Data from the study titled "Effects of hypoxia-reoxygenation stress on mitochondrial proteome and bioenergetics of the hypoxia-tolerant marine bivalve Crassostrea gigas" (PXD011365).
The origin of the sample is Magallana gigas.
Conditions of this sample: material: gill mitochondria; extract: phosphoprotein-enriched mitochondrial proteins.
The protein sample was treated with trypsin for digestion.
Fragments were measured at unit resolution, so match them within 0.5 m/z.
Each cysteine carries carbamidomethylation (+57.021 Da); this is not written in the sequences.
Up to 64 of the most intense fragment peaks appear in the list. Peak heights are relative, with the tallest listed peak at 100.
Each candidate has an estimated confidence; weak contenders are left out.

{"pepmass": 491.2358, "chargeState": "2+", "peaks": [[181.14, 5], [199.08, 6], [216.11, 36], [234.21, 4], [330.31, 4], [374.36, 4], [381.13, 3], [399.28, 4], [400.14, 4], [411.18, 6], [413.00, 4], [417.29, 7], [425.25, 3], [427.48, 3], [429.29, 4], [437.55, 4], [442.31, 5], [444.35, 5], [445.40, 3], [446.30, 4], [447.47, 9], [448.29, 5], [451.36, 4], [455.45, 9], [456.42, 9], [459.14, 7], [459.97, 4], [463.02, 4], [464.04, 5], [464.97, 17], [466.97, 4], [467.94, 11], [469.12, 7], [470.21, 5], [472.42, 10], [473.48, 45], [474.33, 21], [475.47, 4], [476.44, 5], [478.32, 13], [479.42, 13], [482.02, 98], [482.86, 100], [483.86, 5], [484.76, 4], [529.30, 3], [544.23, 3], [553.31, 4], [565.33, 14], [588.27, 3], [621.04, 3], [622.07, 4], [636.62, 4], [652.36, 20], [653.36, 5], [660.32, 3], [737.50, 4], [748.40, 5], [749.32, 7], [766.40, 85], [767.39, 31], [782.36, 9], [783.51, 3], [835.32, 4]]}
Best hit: SQNSSPFSK
Assignment confidence: very high, 99%
Precursor error: +0.7 ppm; Share of listed intensity explained: 44%; Bond coverage: 6 of 8; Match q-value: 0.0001; Order not fixed by the main ion series: S1-Q2, P6-F7
What each peak is: 482.02: parent-H2O++, 766.40: y7, 216.11: b2, 767.39: y7 M+1, 652.36: y6, 565.33: y5, 478.32: y4, 417.29: b4, 199.08: b2-NH3, 653.36: y6 M+1, 399.28: b4-H2O, 234.21: y2, 330.31: b3, 835.32: b8